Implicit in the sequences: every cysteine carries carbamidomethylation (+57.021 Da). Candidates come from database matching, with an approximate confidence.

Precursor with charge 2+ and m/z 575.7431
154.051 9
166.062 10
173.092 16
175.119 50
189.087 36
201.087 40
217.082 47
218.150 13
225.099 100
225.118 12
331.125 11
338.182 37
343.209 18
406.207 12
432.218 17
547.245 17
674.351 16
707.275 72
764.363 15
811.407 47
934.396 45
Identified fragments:
- y1 +R, 175.119
- y3 +QE, 432.218
- y4 +D, 547.245
- y5 +C, 707.275
- y7 +NL, 934.396
- b2 +SE, 217.082
- b3 +N, 331.125
- a2, 189.087
Possible sequences:
* SENLCDQER (confidence 0.99)
Modifications: only the fixed ones | Formula: C43H71N15O20S | Calculated monoisotopic mass: 1149.4721 Da | Error: -0.4 ppm | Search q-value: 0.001 | Source protein: DUF924 domain-containing protein (SPO2224, Q5LRA5) | Measured neutral mass: 1149.472 Da | Specificity: one end was not made by the enzyme

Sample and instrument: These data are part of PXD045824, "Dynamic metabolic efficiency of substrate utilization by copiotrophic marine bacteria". The study's record names Alteromonas macleodii and Ruegeria pomeroyi DSS-3. Conditions of this sample: strain: DSS-3; material: cells; medium: acetate. Digestion protease: trypsin. Which instrument? Orbitrap Fusion.